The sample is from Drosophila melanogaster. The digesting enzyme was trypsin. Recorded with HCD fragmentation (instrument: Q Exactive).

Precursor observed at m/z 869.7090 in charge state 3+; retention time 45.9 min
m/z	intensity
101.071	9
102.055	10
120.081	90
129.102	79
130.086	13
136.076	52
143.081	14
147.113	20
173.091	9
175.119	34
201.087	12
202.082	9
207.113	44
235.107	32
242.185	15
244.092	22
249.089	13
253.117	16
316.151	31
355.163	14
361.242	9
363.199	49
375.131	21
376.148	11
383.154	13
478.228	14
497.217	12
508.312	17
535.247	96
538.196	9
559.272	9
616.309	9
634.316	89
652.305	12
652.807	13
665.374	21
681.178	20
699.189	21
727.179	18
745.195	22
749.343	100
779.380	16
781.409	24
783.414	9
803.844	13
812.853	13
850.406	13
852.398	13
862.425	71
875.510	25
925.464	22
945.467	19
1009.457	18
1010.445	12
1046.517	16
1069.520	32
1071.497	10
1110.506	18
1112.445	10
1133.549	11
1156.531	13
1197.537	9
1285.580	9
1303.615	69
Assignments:
m/z 175.119: y1
m/z 363.199: y3
m/z 478.228: y4
m/z 535.247: y5
m/z 634.316: y6
m/z 749.343: y7
m/z 862.425: y8
m/z 1009.457: y9
m/z 1110.506: y10
m/z 1197.537: y11
m/z 242.185: b2
m/z 616.309: b5
m/z 779.380: b6
m/z 850.406: b7
m/z 945.467: y9-CH4SO
m/z 1046.517: y10-CH4SO
m/z 1133.549: y11-CH4SO
m/z 375.131: int. NEM
m/z 538.196: int. NEMY
m/z 102.055: E immonium
m/z 136.076: Y immonium
Match: LKNEMYAEDDNSSTM(+15.99)LDVGDSTR
Match confidence: confident, 99%
Formula: C104H167N29O45S2; Precursor error: -2.3 ppm; Intensity explained: 44%; Source protein: Transcription initiation factor TFIID subunit 2 (Taf2, Q24325); Measured neutral mass: 2606.105 Da